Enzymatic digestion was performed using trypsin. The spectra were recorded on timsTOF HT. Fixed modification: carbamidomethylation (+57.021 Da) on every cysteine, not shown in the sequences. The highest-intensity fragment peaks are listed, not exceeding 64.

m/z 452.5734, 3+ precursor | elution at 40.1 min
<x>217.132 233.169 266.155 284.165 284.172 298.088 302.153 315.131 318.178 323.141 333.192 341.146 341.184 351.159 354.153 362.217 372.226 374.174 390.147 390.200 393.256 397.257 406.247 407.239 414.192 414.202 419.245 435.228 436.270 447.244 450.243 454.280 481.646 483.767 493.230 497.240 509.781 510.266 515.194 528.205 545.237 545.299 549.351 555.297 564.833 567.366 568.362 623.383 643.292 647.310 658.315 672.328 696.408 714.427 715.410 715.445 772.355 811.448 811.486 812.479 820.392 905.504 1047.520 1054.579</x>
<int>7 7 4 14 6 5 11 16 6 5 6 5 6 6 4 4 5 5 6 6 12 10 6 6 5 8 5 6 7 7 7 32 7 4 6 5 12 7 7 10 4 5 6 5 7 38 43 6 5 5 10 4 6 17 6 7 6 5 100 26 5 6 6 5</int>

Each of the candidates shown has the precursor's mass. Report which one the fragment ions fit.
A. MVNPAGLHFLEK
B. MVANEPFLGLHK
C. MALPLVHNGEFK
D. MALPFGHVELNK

Best fit: B

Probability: 99%
What each peak is: 811.486 y(7), 567.366 y(5), 454.280 y(4), 714.427 y(6), 315.131 internal ANE, 302.153 b(3), 528.205 b(5)-NH3, 397.257 y(3), 414.202 internal VANE, 436.270 y(4)-H2O, 406.247 y(7) 2+, 284.172 y(2), 341.146 internal NEP, 374.174 internal EPF, 1054.579 y(9), 545.237 b(5)